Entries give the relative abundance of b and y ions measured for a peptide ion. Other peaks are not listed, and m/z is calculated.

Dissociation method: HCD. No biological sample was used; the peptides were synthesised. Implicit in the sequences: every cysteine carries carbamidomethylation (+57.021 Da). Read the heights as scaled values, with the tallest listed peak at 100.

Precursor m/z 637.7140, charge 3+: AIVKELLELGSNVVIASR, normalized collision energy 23
175.119	3	y1+
185.128	13	b2+
262.151	9	y2+
284.197	3	b3+
333.188	18	y3+
379.730	3	y7++
384.255	1	b7++
423.246	2	y8++
446.272	48	y4+
448.776	8	b8++
451.756	3	y9++
505.318	8	b9++
508.298	10	y10++
533.829	15	b10++
545.341	100	y5+
572.820	3	y11++
577.345	5	b11++
634.366	10	b12++
644.409	21	y6+
654.419	11	b6+
683.901	64	b13++
733.435	8	b14++
758.452	14	y7+
767.503	19	b7+
789.977	2	b15++
825.495	4	b16++
845.484	12	y8+
864.007	28	y16++
896.545	48	b8+
902.505	32	y9+
1009.629	18	b9+
1015.589	4	y10+
1066.651	6	b10+
1153.683	3	b11+
1267.726	5	b12+
1366.794	2	b13+

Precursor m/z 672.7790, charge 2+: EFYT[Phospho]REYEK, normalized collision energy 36
147.113	100	y1+
276.155	30	y2+
277.118	29	b2+
439.219	23	y3+
568.261	11	y4+
724.362	22	y5+
906.339	5	b6+

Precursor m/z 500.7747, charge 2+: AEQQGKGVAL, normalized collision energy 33
132.102	100	y1+
201.087	80	b2+
203.139	99	y2+
329.146	27	b3+
350.175	2	b7++
359.229	3	y4+
399.709	2	b8++
400.735	7	y8++
435.227	5	b9++
457.204	14	b4+
487.324	13	y5+
514.226	8	b5+
544.345	72	y6+
642.321	8	b6+
672.404	25	y7+
699.342	40	b7+
798.410	43	b8+
800.462	18	y8+
869.448	14	b9+
929.505	1	y9+

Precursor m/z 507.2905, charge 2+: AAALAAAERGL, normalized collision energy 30
143.081	21	b2+
214.119	56	b3+
327.203	20	b4+
344.193	1	y7++
345.224	5	y3+
398.240	10	b5+
400.735	2	y8++
469.277	3	b6+
474.267	10	y4+
545.304	30	y5+
616.341	72	y6+
687.378	100	y7+
800.462	21	y8+
825.458	1	b9+
871.500	15	y9+
942.537	1	y10+

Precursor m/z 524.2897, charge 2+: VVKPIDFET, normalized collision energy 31
120.066	100	y1+
199.144	32	b2+
249.108	2	y2+
326.705	5	b6++
327.239	6	b3+
400.239	4	b7++
511.203	2	y4+
537.376	7	b5+
652.403	47	b6+
721.340	20	y6+
799.471	31	b7+
849.435	66	y7+
928.514	14	b8+
948.504	9	y8+